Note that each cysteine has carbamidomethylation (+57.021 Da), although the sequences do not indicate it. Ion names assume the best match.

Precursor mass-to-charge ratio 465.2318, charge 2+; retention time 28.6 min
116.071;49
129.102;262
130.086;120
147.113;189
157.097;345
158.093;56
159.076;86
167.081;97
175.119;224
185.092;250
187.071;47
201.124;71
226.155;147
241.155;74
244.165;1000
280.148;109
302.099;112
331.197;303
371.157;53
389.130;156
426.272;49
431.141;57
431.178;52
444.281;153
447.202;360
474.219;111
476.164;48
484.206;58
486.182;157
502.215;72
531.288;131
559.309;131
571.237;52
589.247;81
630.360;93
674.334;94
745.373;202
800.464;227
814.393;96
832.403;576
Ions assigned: y(1)-18 at 129.102, y(1)-17 at 130.086, y(1) at 147.113, a(2) at 157.097, SA internal at 159.076, b(2)-18 at 167.081, b(2) at 185.092, AD internal at 187.071, LS internal at 201.124, y(2)-18 at 226.155, y(2) at 244.165, ADD internal at 302.099, y(3) at 331.197, b(4) at 371.157, SADD internal at 389.130, y(4)-18 at 426.272, DDLS internal at 431.178, y(4) at 444.281, b(5) at 486.182, y(5) at 559.309, y(6) at 674.334, y(7) at 745.373, y(8)-18 at 814.393, y(8) at 832.403
Shortlist:
1. PSADDLSPK, confident
Chemical formula: C39H64N10O16
Protein: Laminin subunit alpha-1 (LAMA1, P25391)
Residues: 206-214
Protein's organism: Homo sapiens
Order not fixed by the main ion series: none

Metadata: The biological material was derived from Homo sapiens. The sample: clinical group: histologically normal; time: adult; material: ovary; extract: SDS-PAGE gel protein fractionation; method: gel fractionation, LTQ Orbitrap Elite; fraction: 03. The enzyme used for digestion was trypsin. Fragmented using HCD.